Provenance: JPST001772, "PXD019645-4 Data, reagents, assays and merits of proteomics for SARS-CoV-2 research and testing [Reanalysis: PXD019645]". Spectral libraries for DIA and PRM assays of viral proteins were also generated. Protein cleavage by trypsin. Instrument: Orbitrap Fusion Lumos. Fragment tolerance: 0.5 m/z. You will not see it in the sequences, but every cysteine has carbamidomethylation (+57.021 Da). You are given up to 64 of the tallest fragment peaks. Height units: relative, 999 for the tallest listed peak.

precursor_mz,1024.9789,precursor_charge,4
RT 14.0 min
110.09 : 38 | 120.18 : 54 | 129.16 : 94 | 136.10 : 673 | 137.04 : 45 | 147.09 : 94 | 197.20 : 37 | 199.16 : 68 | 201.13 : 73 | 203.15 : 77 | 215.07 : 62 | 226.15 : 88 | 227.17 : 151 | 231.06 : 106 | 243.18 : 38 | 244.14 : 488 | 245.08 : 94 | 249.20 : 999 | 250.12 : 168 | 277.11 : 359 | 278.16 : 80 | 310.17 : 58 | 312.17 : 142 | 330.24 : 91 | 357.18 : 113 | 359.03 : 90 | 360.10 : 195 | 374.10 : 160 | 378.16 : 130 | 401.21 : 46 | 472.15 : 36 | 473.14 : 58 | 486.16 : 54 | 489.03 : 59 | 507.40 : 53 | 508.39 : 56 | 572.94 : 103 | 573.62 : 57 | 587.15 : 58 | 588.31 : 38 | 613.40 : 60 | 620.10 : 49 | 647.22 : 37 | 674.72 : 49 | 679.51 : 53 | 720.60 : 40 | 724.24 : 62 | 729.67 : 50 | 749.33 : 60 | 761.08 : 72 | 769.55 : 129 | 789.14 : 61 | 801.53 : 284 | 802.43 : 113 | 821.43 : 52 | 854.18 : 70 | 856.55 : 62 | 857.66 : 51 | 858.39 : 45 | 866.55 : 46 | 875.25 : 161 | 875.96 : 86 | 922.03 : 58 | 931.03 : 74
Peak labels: 110.09 is H immonium, 120.18 is F immonium, 129.16 is y1-H2O, 136.10 is Y immonium, 147.09 is y1, 226.15 is y2-H2O, 227.17 is y2-NH3, 244.14 is y2, 249.20 is a2, 277.11 is b2, 357.18 is y3, 360.10 is b3-H2O, 378.16 is b3, 486.16 is y4, 856.55 is y7, 875.25 is b14(2+) or y15(2+)
First choice: YITEPEM(+15.99)VFEEHEVNEDIQPMTAFESEKEIELPK (favoured, 80%); else YITEPEMVFEEHEVNEDIQPM(+15.99)TAFESEKEIELPK (outside chance, 10%)